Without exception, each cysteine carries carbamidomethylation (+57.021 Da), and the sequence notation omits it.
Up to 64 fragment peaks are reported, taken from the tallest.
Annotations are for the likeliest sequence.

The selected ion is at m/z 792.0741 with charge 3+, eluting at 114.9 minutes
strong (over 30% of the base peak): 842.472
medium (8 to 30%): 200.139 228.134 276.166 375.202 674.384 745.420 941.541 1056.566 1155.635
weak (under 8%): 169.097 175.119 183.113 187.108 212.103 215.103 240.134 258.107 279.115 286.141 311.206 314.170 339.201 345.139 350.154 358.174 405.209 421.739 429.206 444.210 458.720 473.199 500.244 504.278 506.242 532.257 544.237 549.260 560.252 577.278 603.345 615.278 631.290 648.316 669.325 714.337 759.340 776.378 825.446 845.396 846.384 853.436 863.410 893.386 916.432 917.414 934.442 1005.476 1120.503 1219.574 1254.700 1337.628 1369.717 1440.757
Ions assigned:
ion	m/z
y8	842.472
y10	1056.566
a2	200.139
y11	1155.635
y9	941.541
b3	375.202
b2	228.134
y7	745.420
y6	674.384
y2	276.166
y8^2	421.739
int(PAA)	240.134
y4	504.278
b6	648.316
b11	1120.503
b5	577.278
int(PA)	169.097
int(VPAA)	339.201
int(SAAD)	345.139
int(DV)	215.103
int(DV-CO)	187.108
y5	603.345
y1	175.119
b7	776.378
b6-NH3	631.290
b8	863.410
b5-NH3	560.252
int(DVV)	314.170
b4	506.242
b8-NH3	846.384
y13	1369.717
y14	1440.757
int(FMA)	350.154
y8-NH3	825.446
b8-H2O	845.396
y12	1254.700
y3	405.209
b10	1005.476
b12	1219.574
b9-NH3	917.414
b9	934.442
b9-H2O	916.432
int(FM)	279.115
int(AAD)	258.107
b3-NH3	358.174
int(ADV)	286.141
b7-NH3	759.340
Candidates, best first:
1) NIFMAAQSAADVVDVPAAVVETR - firm
Share of listed intensity explained: 90%; Bonds covered: 21 of 22; Taxon: Streptococcus mutans; Neutral mass: 2373.200 Da

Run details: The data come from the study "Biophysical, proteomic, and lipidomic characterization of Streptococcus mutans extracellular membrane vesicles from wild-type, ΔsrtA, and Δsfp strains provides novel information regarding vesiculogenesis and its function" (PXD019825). The sample was obtained from Streptococcus mutans serotype C. Sample conditions: material: cytoplasmic membrane; medium: Terleckyj defined medium; genotype: sfp deletion. The peptides result from digestion with trypsin. The instrument was Q Exactive HF.